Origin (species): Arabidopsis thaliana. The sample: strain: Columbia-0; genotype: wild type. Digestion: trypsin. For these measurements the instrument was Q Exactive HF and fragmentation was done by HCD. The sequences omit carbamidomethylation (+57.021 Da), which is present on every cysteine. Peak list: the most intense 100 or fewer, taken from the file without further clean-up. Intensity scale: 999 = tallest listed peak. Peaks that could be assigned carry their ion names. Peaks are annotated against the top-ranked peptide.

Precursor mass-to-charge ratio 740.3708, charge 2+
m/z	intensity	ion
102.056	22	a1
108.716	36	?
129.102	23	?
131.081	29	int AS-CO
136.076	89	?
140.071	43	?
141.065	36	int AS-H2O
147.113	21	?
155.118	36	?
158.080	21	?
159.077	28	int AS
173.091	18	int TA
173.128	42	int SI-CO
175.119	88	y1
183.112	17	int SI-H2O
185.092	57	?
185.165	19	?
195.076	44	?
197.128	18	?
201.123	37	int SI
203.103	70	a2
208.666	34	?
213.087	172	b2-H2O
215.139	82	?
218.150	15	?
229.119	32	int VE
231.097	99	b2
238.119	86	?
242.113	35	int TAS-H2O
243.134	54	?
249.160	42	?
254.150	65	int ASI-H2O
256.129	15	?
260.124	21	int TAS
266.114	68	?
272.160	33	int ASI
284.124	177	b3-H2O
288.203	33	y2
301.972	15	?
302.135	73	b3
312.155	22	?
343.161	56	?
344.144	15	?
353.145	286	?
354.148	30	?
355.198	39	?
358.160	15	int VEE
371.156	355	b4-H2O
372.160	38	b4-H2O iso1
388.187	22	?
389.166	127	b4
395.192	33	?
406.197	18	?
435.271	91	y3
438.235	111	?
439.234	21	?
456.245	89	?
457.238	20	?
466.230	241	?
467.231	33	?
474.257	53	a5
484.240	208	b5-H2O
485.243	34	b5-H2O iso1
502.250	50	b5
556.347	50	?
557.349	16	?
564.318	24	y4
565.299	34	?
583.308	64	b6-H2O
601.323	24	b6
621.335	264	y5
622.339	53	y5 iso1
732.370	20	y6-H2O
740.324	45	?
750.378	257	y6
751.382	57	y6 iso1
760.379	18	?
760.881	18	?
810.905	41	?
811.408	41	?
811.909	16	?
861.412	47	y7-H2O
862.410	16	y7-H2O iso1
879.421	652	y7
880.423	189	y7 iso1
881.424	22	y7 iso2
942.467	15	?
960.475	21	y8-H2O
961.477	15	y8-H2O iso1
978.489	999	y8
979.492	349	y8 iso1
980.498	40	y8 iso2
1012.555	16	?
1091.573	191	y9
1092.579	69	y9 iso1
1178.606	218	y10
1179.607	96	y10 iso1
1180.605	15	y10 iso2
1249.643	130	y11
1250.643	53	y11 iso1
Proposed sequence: ETASIVEEGEFLR [99%]
Chemical formula: C64H102N16O24 | Calculated monoisotopic mass: 1478.7253 Da | Matched intensity: 73% | Backbone bonds with an ion: 11 of 12 | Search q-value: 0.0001 | Observed mass: 1478.727 Da